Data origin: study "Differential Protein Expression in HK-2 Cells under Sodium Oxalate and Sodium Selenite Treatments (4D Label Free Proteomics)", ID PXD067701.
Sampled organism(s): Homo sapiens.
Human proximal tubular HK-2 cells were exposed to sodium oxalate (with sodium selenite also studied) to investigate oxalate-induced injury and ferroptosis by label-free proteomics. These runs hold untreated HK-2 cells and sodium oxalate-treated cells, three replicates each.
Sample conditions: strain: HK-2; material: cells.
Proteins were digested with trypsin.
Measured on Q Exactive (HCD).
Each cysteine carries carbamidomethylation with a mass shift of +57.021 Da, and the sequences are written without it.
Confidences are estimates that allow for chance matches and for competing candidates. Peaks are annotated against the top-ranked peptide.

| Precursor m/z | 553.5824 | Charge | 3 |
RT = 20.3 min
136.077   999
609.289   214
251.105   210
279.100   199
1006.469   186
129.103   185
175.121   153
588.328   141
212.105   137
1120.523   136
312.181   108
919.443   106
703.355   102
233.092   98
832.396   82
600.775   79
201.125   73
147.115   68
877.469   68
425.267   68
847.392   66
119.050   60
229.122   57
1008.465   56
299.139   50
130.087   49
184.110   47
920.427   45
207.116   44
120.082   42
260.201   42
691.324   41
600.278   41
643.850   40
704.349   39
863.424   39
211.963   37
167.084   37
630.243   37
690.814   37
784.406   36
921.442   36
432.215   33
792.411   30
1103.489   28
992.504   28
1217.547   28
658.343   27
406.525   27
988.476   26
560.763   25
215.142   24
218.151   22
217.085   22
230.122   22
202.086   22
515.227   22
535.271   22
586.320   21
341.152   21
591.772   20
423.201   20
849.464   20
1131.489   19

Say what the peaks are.
m/z 136.077: immonium Y
m/z 175.121: y1
m/z 184.110: internal PN-CO
m/z 202.086: internal NS
m/z 212.105: internal PN
m/z 217.085: internal SE
m/z 251.105: a2
m/z 279.100: b2
m/z 299.139: internal PNS
m/z 312.181: y2
m/z 406.525: y10+++
m/z 425.267: y3
m/z 560.763: y9++
m/z 588.328: y4
m/z 600.278: y10-H2O++
m/z 600.775: y10-NH3++
m/z 609.289: y10++
m/z 630.243: internal PNSSED
m/z 690.814: y11++
m/z 703.355: y5
m/z 832.396: y6
m/z 919.443: y7
m/z 988.476: y8-H2O
m/z 1006.469: y8
m/z 1103.489: y9-NH3
m/z 1120.523: y9
m/z 1217.547: y10

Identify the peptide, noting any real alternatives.
YDYPNSSEDYIHR
Conf.: 99%